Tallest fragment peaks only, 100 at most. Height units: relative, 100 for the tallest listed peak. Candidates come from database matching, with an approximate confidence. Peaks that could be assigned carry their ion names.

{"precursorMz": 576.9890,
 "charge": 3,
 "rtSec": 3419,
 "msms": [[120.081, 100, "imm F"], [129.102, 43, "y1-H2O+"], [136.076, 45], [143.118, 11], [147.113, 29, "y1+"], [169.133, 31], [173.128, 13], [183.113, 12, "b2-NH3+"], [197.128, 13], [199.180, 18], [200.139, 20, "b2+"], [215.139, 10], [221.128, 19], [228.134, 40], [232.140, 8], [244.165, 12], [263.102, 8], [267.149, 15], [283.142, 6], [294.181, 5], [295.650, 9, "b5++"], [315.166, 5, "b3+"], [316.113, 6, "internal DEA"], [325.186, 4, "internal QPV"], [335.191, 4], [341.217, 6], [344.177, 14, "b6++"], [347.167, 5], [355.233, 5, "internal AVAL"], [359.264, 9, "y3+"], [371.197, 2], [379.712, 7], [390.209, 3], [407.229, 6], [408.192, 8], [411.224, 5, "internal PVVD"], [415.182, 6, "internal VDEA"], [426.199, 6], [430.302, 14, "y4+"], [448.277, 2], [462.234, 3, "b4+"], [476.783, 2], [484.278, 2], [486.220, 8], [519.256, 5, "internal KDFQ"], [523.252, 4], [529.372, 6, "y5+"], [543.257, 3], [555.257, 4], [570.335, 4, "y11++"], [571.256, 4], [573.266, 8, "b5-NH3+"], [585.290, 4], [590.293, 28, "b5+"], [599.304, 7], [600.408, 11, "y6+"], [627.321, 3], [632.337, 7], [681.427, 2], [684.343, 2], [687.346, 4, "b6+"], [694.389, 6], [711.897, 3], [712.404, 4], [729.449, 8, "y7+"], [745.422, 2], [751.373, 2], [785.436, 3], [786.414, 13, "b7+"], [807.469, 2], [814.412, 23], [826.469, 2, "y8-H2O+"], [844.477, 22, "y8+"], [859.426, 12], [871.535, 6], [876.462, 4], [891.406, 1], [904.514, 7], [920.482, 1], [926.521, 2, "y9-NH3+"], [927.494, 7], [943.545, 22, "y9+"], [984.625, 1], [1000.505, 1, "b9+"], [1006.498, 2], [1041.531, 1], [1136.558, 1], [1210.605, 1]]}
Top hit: AKDFQPVVDEAVALVK
Probability: 99%
Alternatives: none found
Modifications: none
Monoisotopic mass: 1727.9458 Da
Mass error: -0.4 ppm
Explained intensity: 48%
Cleavages seen: 13 of 15
Neutral mass: 1727.945 Da
Order taken from the database: A1-K2, L14-V15

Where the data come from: Protease for the digest: trypsin. The data come from Q Exactive HF.